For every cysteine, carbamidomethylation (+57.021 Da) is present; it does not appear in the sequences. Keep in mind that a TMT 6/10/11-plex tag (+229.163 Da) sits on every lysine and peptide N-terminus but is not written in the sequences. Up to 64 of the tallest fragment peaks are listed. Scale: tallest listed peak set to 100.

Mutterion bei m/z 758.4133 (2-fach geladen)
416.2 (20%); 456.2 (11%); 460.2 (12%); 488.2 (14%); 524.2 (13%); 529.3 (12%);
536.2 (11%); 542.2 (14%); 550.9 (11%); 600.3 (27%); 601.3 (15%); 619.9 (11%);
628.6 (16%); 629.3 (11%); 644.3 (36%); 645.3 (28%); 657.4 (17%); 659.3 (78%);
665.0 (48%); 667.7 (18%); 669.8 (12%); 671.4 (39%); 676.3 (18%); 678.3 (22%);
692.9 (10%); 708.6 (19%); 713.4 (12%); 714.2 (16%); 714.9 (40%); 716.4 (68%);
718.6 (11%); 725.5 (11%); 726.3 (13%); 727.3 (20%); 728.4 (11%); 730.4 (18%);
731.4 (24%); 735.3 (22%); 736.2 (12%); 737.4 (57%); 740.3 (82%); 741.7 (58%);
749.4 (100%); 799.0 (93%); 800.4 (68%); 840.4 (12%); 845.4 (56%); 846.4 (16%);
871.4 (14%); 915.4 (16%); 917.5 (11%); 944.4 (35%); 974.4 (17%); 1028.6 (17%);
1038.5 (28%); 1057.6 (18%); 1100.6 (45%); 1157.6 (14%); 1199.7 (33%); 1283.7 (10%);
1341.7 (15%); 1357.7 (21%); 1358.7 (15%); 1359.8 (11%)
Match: EEIDEVIGQVR (99%)
Theoretical neutral mass: 1514.8143 Da
Precursor mass error: -1.5 ppm
Bonds covered: 8 of 10
Neutral mass: 1514.812 Da
Peptide ends: one end was not made by the enzyme
Assigned peaks:
* 671.4 = y6+
* 800.4 = y7+
* 915.4 = y8+
* 1028.6 = y9+
* 1157.6 = y10+
* 488.2 = b2+
* 601.3 = b3+
* 716.4 = b4+
* 845.4 = b5+
* 944.4 = b6+
* 1057.6 = b7+
* 1341.7 = b10+
* 460.2 = a2+
* 749.4 = prec-H2O++
* 846.4 = b5+ iso1

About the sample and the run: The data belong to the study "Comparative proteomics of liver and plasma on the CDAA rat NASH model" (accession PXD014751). Origin (species): Rattus norvegicus. Recorded for this sample: strain: Han Wistar (RjHan:WI); time: 12 weeks on diet; diet: CDAA and CSAA animals mixed in one TMT plex. Digest: trypsin. Setup: Orbitrap Fusion Lumos, CID. Fragments were measured at unit resolution, so match them within 0.5 m/z.